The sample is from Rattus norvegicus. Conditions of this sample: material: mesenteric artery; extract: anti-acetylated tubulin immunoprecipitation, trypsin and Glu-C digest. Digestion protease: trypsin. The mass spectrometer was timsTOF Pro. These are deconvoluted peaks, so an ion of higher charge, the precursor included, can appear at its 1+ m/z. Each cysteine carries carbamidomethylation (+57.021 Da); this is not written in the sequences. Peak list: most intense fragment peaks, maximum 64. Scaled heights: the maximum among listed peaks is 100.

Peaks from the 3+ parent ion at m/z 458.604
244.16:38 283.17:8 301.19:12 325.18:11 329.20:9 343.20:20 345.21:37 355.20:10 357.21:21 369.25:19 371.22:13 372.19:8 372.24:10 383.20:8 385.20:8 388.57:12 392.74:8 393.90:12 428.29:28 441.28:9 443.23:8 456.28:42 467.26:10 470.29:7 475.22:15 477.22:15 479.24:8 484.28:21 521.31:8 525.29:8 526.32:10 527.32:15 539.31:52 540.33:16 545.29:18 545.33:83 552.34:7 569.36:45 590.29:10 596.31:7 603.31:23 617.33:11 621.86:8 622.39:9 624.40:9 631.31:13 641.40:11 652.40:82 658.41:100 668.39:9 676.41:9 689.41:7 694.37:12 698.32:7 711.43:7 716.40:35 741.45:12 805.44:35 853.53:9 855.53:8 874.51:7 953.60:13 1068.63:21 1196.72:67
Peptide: IKDVLM[+15.9949]ISLTPK
Confidence: 0.99
Chemical formula: C62H112N14O18S
Share of listed intensity explained: 59%
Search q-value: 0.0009
Matched peaks:
244.16 38 y2
283.17 8 unassigned
301.19 12 unassigned
325.18 11 unassigned
329.20 9 unassigned
343.20 20 KDV internal
345.21 37 y3
355.20 10 unassigned
357.21 21 b3
369.25 19 unassigned
371.22 13 unassigned
372.19 8 unassigned
372.24 10 unassigned
383.20 8 unassigned
385.20 8 unassigned
388.57 12 unassigned
392.74 8 unassigned
393.90 12 unassigned
428.29 28 a4
441.28 9 unassigned
443.23 8 unassigned
456.28 42 b4
467.26 10 unassigned
470.29 7 unassigned
475.22 15 DVLM[+15.9949] internal
477.22 15 unassigned
479.24 8 unassigned
484.28 21 unassigned
521.31 8 unassigned
525.29 8 unassigned
526.32 10 unassigned
527.32 15 y5-H2O
539.31 52 unassigned
540.33 16 unassigned
545.29 18 unassigned
545.33 83 y5
552.34 7 b5-NH3
569.36 45 b5
590.29 10 unassigned
596.31 7 unassigned
603.31 23 unassigned
617.33 11 unassigned
621.86 8 y11-H2O 2+
622.39 9 unassigned
624.40 9 unassigned
631.31 13 unassigned
641.40 11 unassigned
652.40 82 b6-CH4SO
658.41 100 y6
668.39 9 unassigned
676.41 9 unassigned
689.41 7 unassigned
694.37 12 unassigned
698.32 7 unassigned
711.43 7 unassigned
716.40 35 b6
741.45 12 y7-CH4SO
805.44 35 y7
853.53 9 unassigned
855.53 8 unassigned
874.51 7 unassigned
953.60 13 y9-CH4SO
1068.63 21 y10-CH4SO
1196.72 67 y11-CH4SO